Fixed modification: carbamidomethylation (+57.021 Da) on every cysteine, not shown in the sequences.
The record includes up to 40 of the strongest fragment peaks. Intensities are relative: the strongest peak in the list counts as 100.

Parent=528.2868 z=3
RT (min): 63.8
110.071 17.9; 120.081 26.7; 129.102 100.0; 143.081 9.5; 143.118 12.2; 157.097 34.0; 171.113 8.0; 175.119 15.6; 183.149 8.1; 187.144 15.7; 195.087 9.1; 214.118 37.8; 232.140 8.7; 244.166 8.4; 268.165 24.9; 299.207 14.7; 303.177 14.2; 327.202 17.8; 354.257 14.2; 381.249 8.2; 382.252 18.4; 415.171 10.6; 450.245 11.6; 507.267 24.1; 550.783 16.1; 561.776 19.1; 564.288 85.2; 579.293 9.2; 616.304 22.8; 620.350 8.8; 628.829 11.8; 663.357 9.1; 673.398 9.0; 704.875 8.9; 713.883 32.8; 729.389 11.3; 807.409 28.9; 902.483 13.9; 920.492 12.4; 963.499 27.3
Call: GVGLVGHGVGSVGGFAGR [99%]
Chemical formula: C69H111N23O20
Precursor error: +0.6 ppm
Cleavages seen: 14 of 17
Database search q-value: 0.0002
Source protein: Ca2-dependent lipid-binding protein CLB1/vesicle protein vp115/Granuphilin A, contains C2 domain (A0A0F7SPG2)
Residues: 1237-1254
Species: Phaffia rhodozyma
Stretches of unproven order: G1-V2, G8-V9, G10-S11
Ions assigned:
110.071 17.9 (imm H); 120.081 26.7 (imm F); 129.102 100.0 (a2+); 143.081 9.5 (unknown); 143.118 12.2 (int GL-CO); 157.097 34.0 (b2+); 171.113 8.0 (int GL); 175.119 15.6 (y1+); 183.149 8.1 (unknown); 187.144 15.7 (unknown); 195.087 9.1 (int GH); 214.118 37.8 (b3+); 232.140 8.7 (y2+); 244.166 8.4 (unknown); 268.165 24.9 (unknown); 299.207 14.7 (a4+); 303.177 14.2 (y3+); 327.202 17.8 (b4+); 354.257 14.2 (unknown); 381.249 8.2 (unknown); 382.252 18.4 (unknown); 415.171 10.6 (unknown); 450.245 11.6 (y4+); 507.267 24.1 (y5+); 550.783 16.1 (y12++); 561.776 19.1 (unknown); 564.288 85.2 (y6+); 579.293 9.2 (y13++); 616.304 22.8 (unknown); 620.350 8.8 (b7+); 628.829 11.8 (y14++); 663.357 9.1 (y7+); 673.398 9.0 (unknown); 704.875 8.9 (b17++); 713.883 32.8 (y16++); 729.389 11.3 (unknown); 807.409 28.9 (y9+); 902.483 13.9 (b11-H2O+); 920.492 12.4 (b11+); 963.499 27.3 (y11+)

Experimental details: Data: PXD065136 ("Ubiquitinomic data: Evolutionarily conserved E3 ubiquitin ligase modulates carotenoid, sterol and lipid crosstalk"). Sample organism: Phaffia rhodozyma. The sample: strain: CBS 6938; material: cells; time: 12 h culture; extract: K-ε-GG ubiquitin remnant peptide enrichment. Digest: trypsin. Run on Q Exactive HF-X, fragmented with HCD.